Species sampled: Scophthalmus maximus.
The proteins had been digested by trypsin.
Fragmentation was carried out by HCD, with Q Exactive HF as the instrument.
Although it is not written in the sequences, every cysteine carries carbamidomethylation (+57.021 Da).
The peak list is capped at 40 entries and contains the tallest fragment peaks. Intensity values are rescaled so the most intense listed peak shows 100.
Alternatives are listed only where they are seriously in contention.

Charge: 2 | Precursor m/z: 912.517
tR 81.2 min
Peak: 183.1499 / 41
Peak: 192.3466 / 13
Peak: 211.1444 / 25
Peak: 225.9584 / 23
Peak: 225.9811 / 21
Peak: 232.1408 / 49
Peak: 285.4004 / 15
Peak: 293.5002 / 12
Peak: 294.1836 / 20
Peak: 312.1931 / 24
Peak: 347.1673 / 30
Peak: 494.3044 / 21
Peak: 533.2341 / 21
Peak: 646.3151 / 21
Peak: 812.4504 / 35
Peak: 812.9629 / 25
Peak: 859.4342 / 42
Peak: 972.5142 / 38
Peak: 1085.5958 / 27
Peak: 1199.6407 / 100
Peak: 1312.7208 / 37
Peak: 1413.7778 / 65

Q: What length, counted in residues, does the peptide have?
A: It has 17 residues.

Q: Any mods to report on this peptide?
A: Yes, the peptide carries deamidation on N15.

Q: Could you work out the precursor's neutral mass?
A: The neutral mass is 1823.019 Da, from (m/z − 1.00728) × 2.

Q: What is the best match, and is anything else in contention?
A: LSPITINLINVLADN[+0.9840]GR
Assignment confidence: high
Alternatives: nothing close

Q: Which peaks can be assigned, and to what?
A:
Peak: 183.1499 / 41 int. PI-CO
Peak: 192.3466 / 13 n/a
Peak: 211.1444 / 25 int. PI
Peak: 225.9584 / 23 n/a
Peak: 225.9811 / 21 n/a
Peak: 232.1408 / 49 y2
Peak: 285.4004 / 15 n/a
Peak: 293.5002 / 12 n/a
Peak: 294.1836 / 20 int. PIT-H2O
Peak: 312.1931 / 24 int. PIT
Peak: 347.1673 / 30 y3
Peak: 494.3044 / 21 b5-H2O
Peak: 533.2341 / 21 y5
Peak: 646.3151 / 21 y6
Peak: 812.4504 / 35 y15++
Peak: 812.9629 / 25 n/a
Peak: 859.4342 / 42 y8
Peak: 972.5142 / 38 y9
Peak: 1085.5958 / 27 y10
Peak: 1199.6407 / 100 y11
Peak: 1312.7208 / 37 y12
Peak: 1413.7778 / 65 y13

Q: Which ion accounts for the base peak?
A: What appears at m/z 1199.6407 is y11, namely the last 11 residues (NLINVLADNGR), charge 1+.

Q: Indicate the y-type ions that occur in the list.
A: y2, y3, y5, y6, y8, y9, y10, y11, y12, y13 and y15.

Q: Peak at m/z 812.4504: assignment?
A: m/z: 812.4504 | Ion: y15++ | Description: the last 15 residues (PITINLINVLADNGR), charge 2+